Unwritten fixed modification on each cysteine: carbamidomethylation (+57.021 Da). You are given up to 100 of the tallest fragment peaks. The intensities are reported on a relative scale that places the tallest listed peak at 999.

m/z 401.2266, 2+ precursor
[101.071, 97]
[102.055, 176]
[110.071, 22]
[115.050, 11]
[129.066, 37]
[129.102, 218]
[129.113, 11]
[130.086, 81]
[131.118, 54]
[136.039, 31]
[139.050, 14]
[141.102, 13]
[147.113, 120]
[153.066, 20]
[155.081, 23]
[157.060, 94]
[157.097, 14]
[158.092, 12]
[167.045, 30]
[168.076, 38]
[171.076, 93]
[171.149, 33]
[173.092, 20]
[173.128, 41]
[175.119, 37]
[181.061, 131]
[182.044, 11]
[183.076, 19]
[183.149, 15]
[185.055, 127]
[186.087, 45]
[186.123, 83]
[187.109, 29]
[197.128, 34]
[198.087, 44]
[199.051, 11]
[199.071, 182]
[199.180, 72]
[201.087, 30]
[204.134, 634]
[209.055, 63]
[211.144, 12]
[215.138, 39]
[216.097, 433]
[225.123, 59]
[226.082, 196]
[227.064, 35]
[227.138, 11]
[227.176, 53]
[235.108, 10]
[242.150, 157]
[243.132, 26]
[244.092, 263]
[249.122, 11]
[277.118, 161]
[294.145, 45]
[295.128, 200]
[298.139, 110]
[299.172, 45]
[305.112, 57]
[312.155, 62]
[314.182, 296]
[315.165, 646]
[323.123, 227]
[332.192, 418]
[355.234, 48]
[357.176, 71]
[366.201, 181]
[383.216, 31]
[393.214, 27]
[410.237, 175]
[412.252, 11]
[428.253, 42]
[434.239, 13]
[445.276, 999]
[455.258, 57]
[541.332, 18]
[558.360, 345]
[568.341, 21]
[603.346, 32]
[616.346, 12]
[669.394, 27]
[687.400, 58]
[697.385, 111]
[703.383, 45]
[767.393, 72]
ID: NEILQGK - 99%
PTMs: none; Molecular formula: C34H60N10O12; Mass error: -0.7 ppm; Bonds covered: 6 of 6; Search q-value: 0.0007; Precursor neutral mass: 800.439 Da; Stretches of unproven order: none
Peak assignments: 147.113 = y1+, 204.134 = y2+, 332.192 = y3+, 445.276 = y4+, 558.360 = y5+, 687.400 = y6+, 244.092 = b2+, 357.176 = b3+, 129.102 = y1-H2O+, 130.086 = y1-NH3+, 186.123 = y2-H2O+, 187.109 = y2-NH3+, 314.182 = y3-H2O+, 315.165 = y3-NH3+, 428.253 = y4-NH3+, 541.332 = y5-NH3+, 669.394 = y6-H2O+, 226.082 = b2-H2O+, 227.064 = b2-NH3+, 216.097 = a2+, 158.092 = int(QG-CO), 186.087 = int(QG), 199.180 = int(IL-CO), 215.138 = int(EI-CO), 225.123 = int(EI-H2O), 227.176 = int(IL), 242.150 = int(LQ), 243.132 = int(EI), 299.172 = int(LQG), 355.234 = int(ILQ), 412.252 = int(ILQG), 101.071 = immonium Q, 102.055 = immonium E

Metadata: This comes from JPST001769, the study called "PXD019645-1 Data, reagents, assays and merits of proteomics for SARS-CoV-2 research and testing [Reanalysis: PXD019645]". Proteolysis was carried out with trypsin. Recorded on Orbitrap Fusion Lumos.